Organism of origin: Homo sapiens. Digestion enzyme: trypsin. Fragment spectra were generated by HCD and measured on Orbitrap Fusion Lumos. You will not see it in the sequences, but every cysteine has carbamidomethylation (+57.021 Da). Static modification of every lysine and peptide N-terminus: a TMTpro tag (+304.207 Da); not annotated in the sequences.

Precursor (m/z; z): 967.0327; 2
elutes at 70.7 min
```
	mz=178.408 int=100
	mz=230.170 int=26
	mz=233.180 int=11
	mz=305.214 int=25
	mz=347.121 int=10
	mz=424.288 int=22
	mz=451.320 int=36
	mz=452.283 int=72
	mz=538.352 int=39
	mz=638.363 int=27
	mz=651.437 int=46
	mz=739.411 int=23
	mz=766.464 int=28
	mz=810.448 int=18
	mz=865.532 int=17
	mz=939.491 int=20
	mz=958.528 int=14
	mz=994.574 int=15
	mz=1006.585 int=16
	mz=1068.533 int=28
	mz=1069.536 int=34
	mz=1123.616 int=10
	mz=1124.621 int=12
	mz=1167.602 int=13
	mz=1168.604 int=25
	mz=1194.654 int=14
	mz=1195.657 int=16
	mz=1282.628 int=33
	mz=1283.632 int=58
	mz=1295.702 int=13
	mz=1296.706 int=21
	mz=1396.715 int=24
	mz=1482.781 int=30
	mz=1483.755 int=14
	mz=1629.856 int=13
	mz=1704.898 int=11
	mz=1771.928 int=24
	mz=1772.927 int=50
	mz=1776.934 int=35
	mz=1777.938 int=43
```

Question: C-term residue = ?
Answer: Lysine, K.

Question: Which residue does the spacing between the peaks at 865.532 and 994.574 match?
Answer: The difference is 129.042, which corresponds to glutamate (E), residue mass 129.043.

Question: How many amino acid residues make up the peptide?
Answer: The peptide is 11 residues long.

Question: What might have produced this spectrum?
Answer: FWTAEEVDLSK - almost certain, 99%

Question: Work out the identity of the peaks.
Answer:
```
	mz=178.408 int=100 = ?
	mz=230.170 int=26 = ?
	mz=233.180 int=11 = ?
	mz=305.214 int=25 = tag ion
	mz=347.121 int=10 = ?
	mz=424.288 int=22 = a1
	mz=451.320 int=36 = y1
	mz=452.283 int=72 = b1
	mz=538.352 int=39 = y2
	mz=638.363 int=27 = b2
	mz=651.437 int=46 = y3
	mz=739.411 int=23 = b3
	mz=766.464 int=28 = y4
	mz=810.448 int=18 = b4
	mz=865.532 int=17 = y5
	mz=939.491 int=20 = b5
	mz=958.528 int=14 = parent-NH3++
	mz=994.574 int=15 = y6
	mz=1006.585 int=16 = ?
	mz=1068.533 int=28 = b6
	mz=1069.536 int=34 = b6 M+1
	mz=1123.616 int=10 = y7
	mz=1124.621 int=12 = y7 M+1
	mz=1167.602 int=13 = b7
	mz=1168.604 int=25 = ?
	mz=1194.654 int=14 = y8
	mz=1195.657 int=16 = y8 M+1
	mz=1282.628 int=33 = b8
	mz=1283.632 int=58 = ?
	mz=1295.702 int=13 = y9
	mz=1296.706 int=21 = y9 M+1
	mz=1396.715 int=24 = ?
	mz=1482.781 int=30 = ?
	mz=1483.755 int=14 = ?
	mz=1629.856 int=13 = ?
	mz=1704.898 int=11 = ?
	mz=1771.928 int=24 = ?
	mz=1772.927 int=50 = ?
	mz=1776.934 int=35 = ?
	mz=1777.938 int=43 = ?
```

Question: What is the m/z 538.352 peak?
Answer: You are looking at y2 at m/z 538.352, which corresponds to the last 2 residues (SK), charge 1+.